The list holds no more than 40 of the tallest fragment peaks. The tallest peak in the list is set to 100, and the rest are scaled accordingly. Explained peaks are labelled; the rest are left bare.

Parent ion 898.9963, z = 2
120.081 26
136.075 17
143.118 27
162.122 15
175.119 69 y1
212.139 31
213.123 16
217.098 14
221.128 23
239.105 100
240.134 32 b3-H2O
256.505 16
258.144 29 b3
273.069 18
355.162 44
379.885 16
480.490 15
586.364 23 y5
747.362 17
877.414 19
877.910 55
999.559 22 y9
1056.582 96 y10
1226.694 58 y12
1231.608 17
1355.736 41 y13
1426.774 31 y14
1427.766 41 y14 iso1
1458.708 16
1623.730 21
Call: LSGLAEGLGGNIEQLVAR
Confidence: highly likely
Precursor error: -0.6 ppm
Backbone bonds with an ion: 8 of 17
Measured neutral mass: 1795.978 Da
Termini: one end was not made by the enzyme
Order not shown by the fragments: L1-G3, G7-L8, G10-E13, Q14-A17

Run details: Sample from Homo sapiens. Cell lysates (1 mg protein) enriched on multiplexed kinase inhibitor beads, eluted, reduced/alkylated, trypsin digested, C18 desalted; 120-min nanoLC gradient on 25 cm EASY-Spray C18, Orbitrap Exploris 480 DDA HCD. Recorded for this sample: strain: SMS-CTR; material: rhabdomyosarcoma cell line; genotype: HRAS Q61K mutant; extract: multiplexed kinase inhibitor bead enrichment. Proteins were proteolysed with trypsin. Fragmentation mode: HCD.